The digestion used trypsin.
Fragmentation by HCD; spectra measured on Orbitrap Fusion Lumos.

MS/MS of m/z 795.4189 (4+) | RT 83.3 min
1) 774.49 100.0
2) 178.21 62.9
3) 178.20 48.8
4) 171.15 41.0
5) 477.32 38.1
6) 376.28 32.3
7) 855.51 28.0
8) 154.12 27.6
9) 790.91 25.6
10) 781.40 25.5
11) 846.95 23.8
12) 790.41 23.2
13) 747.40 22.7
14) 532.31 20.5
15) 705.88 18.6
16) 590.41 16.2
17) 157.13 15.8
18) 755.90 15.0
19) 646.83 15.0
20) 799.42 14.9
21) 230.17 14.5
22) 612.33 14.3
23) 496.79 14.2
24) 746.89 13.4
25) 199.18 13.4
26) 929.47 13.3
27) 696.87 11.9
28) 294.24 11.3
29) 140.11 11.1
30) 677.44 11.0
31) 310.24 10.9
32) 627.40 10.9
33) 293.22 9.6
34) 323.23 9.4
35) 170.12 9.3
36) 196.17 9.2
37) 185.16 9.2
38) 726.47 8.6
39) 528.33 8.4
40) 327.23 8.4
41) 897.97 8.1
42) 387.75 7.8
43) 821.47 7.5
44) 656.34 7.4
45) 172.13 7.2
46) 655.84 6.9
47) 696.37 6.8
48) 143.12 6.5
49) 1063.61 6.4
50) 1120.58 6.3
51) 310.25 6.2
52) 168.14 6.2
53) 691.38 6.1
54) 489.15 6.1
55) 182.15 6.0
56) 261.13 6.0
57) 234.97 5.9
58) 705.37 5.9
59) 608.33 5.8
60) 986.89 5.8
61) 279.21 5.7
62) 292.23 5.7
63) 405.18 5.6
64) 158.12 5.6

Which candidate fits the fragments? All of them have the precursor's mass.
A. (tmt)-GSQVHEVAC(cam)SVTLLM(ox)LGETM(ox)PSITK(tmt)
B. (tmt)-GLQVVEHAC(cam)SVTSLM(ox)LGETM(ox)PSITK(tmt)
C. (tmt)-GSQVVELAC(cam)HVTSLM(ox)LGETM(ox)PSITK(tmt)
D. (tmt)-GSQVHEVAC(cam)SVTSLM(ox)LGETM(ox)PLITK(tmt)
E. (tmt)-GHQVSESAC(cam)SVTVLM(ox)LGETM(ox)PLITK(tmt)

B, which is (tmt)-GLQVVEHAC(cam)SVTSLM(ox)LGETM(ox)PSITK(tmt).

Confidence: 99%
Explained peaks:
whole tag 230.17
int. LM(ox) 261.13
y1 376.28
y5 2+ 387.75
y2 477.32
b7 2+ 496.79
b3 528.33
b8 2+ 532.31
y3 590.41
b9 2+ 612.33
b4 627.40
b10-H2O 2+ 646.83
b10 2+ 655.84
b10 2+ M+1 656.34
y4 677.44
b11-H2O 2+ 696.37
b11 2+ 705.37
b5 726.47
b12-H2O 2+ 746.89
b12-H2O 2+ M+1 747.40
b12 2+ 755.90
y5 774.49
b13-H2O 2+ 790.41
precursor-H2O 4+ 790.91
b13 2+ 799.42
b14-H2O 2+ 846.95
b6 855.51
b15 2+ 929.47
b8 1063.61